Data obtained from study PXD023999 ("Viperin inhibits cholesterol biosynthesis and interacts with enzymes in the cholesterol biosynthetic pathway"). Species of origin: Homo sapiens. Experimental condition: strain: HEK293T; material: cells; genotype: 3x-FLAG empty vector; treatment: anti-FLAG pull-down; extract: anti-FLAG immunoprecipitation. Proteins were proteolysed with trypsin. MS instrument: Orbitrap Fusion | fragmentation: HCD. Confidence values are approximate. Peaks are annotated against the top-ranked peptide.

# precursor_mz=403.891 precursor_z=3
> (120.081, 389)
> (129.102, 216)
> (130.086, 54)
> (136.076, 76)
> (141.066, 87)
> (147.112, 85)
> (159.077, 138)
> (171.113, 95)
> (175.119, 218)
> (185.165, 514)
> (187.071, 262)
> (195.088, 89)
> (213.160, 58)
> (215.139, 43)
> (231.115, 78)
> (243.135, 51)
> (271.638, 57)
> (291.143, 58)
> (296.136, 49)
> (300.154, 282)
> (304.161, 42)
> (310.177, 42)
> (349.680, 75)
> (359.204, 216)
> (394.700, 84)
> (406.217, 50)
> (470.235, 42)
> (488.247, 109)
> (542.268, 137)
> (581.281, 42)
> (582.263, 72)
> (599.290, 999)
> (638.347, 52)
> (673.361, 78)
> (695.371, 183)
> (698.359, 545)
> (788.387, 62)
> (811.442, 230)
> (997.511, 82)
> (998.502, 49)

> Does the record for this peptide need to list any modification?
No, there is none to report.

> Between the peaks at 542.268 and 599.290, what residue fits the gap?
Between the peaks lies a gap of 57.022, matching glycine (G), for which the residue mass is 57.021.

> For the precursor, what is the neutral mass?
Neutral mass = 3 × (m/z − 1.00728) = 1208.651 Da.

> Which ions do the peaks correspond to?
- y1 +R, 175.119
- y2 +E, 304.161
- y4 +HT, 542.268
- y4++, 271.638
- y5 +G, 599.290
- y6 +V, 698.359
- y6++, 349.680
- y7 +L, 811.442
- y9 +GE, 997.511
- b2 +VI, 213.160
- y5-H2O, 581.281
- y5-NH3, 582.263
- y5-H2O++, 291.143
- a2, 185.165
- internal GE-CO, 159.077
- internal IG, 171.113
- internal GE, 187.071
- internal GH, 195.088
- internal EL-CO, 215.139
- internal EL, 243.135
- internal GHT, 296.136
- internal IGE, 300.154

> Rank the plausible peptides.
- VIGELVGHTER, probability 99%

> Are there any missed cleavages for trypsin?
Missed sites: 0.

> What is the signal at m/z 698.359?
m/z 698.359 is y6: the last 6 residues (VGHTER), charge 1+.

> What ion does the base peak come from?
Peak m/z 599.290 -> y5: the last 5 residues (GHTER), charge 1+.

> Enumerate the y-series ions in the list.
y1, y2, y4, y5, y6, y7 and y9.